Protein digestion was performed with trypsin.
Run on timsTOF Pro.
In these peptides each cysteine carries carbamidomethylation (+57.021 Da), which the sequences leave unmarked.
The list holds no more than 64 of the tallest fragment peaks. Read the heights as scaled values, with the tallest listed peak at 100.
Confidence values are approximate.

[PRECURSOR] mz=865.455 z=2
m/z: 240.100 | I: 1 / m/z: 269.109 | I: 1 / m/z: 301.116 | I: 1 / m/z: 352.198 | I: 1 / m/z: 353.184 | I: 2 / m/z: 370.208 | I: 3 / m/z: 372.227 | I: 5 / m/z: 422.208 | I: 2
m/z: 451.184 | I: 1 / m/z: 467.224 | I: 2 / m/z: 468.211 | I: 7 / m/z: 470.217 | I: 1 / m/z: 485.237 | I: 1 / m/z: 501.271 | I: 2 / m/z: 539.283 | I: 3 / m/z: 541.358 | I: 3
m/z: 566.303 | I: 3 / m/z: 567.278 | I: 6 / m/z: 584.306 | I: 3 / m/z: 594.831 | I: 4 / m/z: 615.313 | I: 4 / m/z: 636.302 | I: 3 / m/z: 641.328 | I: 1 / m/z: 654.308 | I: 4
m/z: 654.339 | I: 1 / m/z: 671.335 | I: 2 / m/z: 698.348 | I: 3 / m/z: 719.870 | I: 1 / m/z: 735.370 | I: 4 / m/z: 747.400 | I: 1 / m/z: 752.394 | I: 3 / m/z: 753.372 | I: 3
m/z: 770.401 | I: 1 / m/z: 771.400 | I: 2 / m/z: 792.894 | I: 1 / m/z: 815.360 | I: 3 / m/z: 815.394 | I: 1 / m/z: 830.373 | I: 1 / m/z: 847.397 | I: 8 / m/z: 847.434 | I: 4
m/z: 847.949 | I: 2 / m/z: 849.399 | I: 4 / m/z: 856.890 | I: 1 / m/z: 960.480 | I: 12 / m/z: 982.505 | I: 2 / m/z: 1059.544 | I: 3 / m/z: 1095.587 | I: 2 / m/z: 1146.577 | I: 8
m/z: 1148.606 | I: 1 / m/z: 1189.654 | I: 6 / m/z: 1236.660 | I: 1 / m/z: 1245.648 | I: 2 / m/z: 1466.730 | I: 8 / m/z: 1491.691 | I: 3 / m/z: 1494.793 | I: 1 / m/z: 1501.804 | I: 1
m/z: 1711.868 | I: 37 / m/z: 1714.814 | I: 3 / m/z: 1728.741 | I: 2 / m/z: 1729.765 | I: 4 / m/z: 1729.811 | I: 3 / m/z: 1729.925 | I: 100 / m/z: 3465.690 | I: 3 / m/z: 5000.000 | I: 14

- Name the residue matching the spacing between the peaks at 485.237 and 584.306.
  The spacing of 99.069 matches valine (V), whose residue mass is 99.068.

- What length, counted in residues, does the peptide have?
  Residues: 15.

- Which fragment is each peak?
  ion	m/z
y3 +PQK	372.23
y4 +E	501.27
y5 +N	615.31
y7 +TM	847.40
y8 +L	960.48
y9 +V	1059.54
y10 +S	1146.58
y11 +V	1245.65
b3 +QQL	370.21
b4 +D	485.24
b5 +V	584.31
b6 +S	671.34
b7 +V	770.40
y7-NH3	830.37
y14-NH3++	792.89
b2-NH3	240.10
b3-H2O	352.20
b3-NH3	353.18
b4-H2O	467.22
b4-NH3	468.21
b5-H2O	566.30
b5-NH3	567.28
b6-NH3	654.31
b7-H2O	752.39
b7-NH3	753.37

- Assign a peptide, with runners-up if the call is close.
  QQLDVSVLTMNEPQK (confidence 90%)